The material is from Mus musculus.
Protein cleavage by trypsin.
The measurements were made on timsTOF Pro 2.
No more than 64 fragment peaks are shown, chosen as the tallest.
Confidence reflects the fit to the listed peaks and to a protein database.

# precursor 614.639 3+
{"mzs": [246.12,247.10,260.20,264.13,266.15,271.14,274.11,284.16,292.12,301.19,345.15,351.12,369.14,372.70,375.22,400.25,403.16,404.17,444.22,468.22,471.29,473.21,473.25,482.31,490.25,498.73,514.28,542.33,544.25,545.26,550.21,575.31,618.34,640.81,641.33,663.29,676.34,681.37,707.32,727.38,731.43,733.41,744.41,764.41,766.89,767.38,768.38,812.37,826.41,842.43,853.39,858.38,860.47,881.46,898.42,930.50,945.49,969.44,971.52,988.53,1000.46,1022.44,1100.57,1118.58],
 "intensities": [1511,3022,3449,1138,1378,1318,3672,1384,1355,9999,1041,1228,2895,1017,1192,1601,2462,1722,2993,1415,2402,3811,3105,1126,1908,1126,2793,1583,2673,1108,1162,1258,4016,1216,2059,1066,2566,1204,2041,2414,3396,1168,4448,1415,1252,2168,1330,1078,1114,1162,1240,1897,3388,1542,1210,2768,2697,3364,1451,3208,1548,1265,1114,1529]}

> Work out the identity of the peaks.
  260.20 y2
  264.13 a2
  271.14 int QAA
  274.11 b2-H2O
  292.12 b2
  375.22 y3
  403.16 b3-NH3
  473.21 b4-H2O
  490.25 y4
  544.25 b5-H2O
  550.21 int YEQE
  618.34 y5
  640.81 y10²⁺
  676.34 y11²⁺
  707.32 b6-H2O
  731.43 y6
  766.89 y13-H2O²⁺
  767.38 y13-NH3²⁺
  860.47 y7
  971.52 y8-NH3
  988.53 y8

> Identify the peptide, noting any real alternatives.
QYQAAYEQELKDDLK [confident, 99%]

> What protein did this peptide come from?
Annexin A3 (Anxa3, O35639), residues 59 to 73.

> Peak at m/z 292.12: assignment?
m/z: 292.12 | Ion: b2 | Description: the first 2 residues (QY), charge 1+

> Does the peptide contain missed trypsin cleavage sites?
Cleavage did not occur after K11; the total is 1.

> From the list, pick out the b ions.
b2.